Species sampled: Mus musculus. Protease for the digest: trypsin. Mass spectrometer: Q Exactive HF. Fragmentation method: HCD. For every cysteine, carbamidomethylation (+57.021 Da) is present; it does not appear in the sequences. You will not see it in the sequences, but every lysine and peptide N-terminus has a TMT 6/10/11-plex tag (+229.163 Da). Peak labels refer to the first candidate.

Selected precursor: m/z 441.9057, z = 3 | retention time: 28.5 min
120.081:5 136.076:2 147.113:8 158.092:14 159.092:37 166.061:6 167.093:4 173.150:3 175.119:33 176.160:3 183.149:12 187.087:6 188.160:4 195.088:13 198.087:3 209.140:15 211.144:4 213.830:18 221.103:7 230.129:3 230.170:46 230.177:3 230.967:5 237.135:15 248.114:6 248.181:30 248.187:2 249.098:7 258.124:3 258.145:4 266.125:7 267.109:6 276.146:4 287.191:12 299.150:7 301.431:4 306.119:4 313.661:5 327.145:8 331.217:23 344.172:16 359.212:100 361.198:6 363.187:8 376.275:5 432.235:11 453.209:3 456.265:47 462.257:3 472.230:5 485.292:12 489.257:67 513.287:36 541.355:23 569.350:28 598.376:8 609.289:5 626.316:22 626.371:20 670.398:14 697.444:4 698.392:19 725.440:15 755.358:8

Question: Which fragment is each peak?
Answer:
| m/z | ion |
|---|---|
| 175.119 | y1 |
| 361.198 | y2 |
| 432.235 | y3 |
| 489.257 | y4 |
| 626.316 | y5 |
| 313.661 | y5(2+) |
| 755.358 | y6 |
| 359.212 | b1 |
| 456.265 | b2 |
| 569.350 | b3 |
| 698.392 | b4 |
| 158.092 | y1-NH3 |
| 344.172 | y2-NH3 |
| 472.230 | y4-NH3 |
| 609.289 | y5-NH3 |
| 331.217 | a1 |
| 541.355 | a3 |
| 670.398 | a4 |
| 167.093 | internal HG-CO |
| 183.149 | internal PL-CO |
| 195.088 | internal HG |
| 211.144 | internal PL |
| 230.129 | internal AW-CO |
| 249.098 | internal EH-H2O |
| 258.124 | internal AW |
| 266.125 | internal HGA |
| 267.109 | internal EH |
| 159.092 | imm W |
| 230.170 | intact tag |

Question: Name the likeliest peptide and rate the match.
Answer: EPLEHGAWR (prob. 0.99)

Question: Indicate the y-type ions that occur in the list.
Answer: y1, y2, y3, y4, y5 and y6.

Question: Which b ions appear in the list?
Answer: b1, b2, b3 and b4.